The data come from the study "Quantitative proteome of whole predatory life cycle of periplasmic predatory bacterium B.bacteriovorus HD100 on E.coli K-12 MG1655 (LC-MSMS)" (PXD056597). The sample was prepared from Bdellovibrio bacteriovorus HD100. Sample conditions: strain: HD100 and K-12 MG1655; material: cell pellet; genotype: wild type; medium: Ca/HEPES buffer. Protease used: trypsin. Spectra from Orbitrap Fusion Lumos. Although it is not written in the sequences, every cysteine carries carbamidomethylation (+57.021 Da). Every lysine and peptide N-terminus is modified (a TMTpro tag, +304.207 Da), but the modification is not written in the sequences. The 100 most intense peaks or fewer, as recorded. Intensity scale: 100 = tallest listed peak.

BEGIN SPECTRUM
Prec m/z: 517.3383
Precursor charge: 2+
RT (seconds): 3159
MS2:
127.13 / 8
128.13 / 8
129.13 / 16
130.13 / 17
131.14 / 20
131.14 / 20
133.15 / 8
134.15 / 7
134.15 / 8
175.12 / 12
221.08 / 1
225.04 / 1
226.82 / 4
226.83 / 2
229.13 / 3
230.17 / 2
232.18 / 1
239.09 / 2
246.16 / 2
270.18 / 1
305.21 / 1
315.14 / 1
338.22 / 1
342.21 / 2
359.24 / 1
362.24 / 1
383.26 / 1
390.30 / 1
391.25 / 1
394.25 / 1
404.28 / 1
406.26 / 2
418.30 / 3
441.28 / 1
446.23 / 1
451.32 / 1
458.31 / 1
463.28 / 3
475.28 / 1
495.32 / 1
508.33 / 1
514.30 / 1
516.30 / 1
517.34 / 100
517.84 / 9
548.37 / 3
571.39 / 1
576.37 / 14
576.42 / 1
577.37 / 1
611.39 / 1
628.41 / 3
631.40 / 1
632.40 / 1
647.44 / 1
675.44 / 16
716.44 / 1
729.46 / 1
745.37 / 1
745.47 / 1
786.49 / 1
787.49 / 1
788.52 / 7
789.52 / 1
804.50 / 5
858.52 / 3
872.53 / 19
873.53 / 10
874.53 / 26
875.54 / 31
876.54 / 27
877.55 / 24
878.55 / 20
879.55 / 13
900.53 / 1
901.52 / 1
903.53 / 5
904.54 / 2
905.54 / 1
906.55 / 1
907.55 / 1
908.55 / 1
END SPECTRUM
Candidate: TGIVLAR (confidence 0.99)
Molecular formula: C40[13C]7H85N11[15N]2O12
Precursor error: +0.4 ppm
Share of listed intensity explained: 58%
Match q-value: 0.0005
From protein: Cell division inhibitor SULA (sulA, Q6ML18)
Order not shown by the fragments: none
Ions assigned: 127.13 -> tag reporter; 128.13 -> tag reporter; 129.13 -> tag reporter; 130.13 -> tag reporter; 131.14 -> tag reporter; 131.14 -> tag reporter; 133.15 -> tag reporter; 134.15 -> tag reporter; 134.15 -> tag reporter; 175.12 -> y1; 229.13 -> y2-17; 246.16 -> y2; 270.18 -> int(GIV); 305.21 -> whole tag; 342.21 -> y3-17; 359.24 -> y3; 383.26 -> int(GIVL); 406.26 -> b1; 441.28 -> y4-17; 458.31 -> y4; 463.28 -> b2; 508.33 -> precursor-18^2; 517.34 -> precursor^2; 517.84 -> precursor^2 M+1; 548.37 -> a3; 571.39 -> y5; 576.37 -> b3; 577.37 -> b3 M+1; 611.39 -> y6-17; 628.41 -> y6; 647.44 -> a4; 675.44 -> b4; 788.52 -> b5; 789.52 -> b5 M+1